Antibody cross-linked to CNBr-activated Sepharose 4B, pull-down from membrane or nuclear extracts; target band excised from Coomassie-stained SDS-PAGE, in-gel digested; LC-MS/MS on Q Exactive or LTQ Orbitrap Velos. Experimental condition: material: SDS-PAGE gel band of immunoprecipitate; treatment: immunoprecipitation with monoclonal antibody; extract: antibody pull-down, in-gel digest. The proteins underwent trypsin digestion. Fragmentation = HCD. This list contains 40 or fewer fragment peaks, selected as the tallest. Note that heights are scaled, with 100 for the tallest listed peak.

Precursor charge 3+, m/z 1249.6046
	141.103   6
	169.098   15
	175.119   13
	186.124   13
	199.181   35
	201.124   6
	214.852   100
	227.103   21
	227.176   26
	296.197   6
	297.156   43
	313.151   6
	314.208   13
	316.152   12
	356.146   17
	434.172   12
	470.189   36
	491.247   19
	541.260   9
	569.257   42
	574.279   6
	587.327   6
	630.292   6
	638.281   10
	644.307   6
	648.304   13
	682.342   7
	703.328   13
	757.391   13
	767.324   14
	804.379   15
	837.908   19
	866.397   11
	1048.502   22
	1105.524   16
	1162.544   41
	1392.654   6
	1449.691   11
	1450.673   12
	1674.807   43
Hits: {"ASATGM[Oxidation]IIMDGVEVPEENVLPGASSLGGPFGC[Carbamidomethyl]LNNAR": "90%"}
Share of listed intensity explained: 42%; Taxon: Homo sapiens; Residues the ladder does not order: A1-I7, I8-L20, P21-A23, S24-L26, P29-F30, G31-C32, L33-A36
Marked peaks: y1 +R = 175.12, y5 = 587.33, y7 +GC[Carbamidomethyl] = 804.38, y9 +PF = 1048.50, y10 +G = 1105.52, y11 +G = 1162.54, y14 +SSL = 1449.69, y17 +PGA = 1674.81, y17++ = 837.91, b7 = 648.30, b4-H2O = 313.15, b7-H2O = 630.29, int PEE = 356.15, int PEEN = 470.19, int PEENV = 569.26, int PEENVL = 682.34